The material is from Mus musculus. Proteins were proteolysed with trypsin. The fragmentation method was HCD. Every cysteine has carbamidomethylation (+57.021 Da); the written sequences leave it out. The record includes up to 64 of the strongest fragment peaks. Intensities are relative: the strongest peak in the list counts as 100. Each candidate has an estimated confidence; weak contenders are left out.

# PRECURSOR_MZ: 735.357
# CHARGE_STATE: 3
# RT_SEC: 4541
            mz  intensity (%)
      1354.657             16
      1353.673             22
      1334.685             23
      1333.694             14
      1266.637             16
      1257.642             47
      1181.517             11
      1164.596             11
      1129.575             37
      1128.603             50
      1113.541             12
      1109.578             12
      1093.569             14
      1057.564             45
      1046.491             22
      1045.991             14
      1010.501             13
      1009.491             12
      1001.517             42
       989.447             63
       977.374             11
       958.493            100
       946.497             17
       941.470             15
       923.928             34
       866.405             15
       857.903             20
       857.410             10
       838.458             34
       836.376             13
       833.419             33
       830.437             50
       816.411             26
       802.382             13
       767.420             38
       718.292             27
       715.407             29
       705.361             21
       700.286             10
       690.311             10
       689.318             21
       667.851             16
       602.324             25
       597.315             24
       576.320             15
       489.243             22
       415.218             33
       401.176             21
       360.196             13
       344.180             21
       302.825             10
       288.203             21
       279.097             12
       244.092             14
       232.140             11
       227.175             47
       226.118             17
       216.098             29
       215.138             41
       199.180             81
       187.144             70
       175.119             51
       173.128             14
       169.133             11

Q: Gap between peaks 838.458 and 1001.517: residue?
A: Measured gap 163.059 versus residue mass 163.063: a match to tyrosine (Y).

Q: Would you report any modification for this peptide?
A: No, none.

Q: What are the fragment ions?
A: y1 at 175.119 | y4 at 597.315 | y6 at 767.420 | y7 at 838.458 | y8 at 1001.517 | y9 at 1129.575 | y10 at 1266.637 | y11 at 1353.673 | y13++ at 802.382 | y14++ at 866.405 | y15++ at 923.928 | y16++ at 989.447 | y17++ at 1045.991 | b2 at 227.175 | y14-H2O++ at 857.410 | y14-NH3++ at 857.903 | a2 at 199.180 | y17++ 13C at 1046.491

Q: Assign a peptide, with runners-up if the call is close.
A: ILMDQSYSHQYAGIFQFR, secure, 99%

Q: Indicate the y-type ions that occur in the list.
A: y1, y4, y6, y7, y8, y9, y10, y11, y13, y14, y15, y16 and y17.

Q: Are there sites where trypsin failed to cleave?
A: It has none.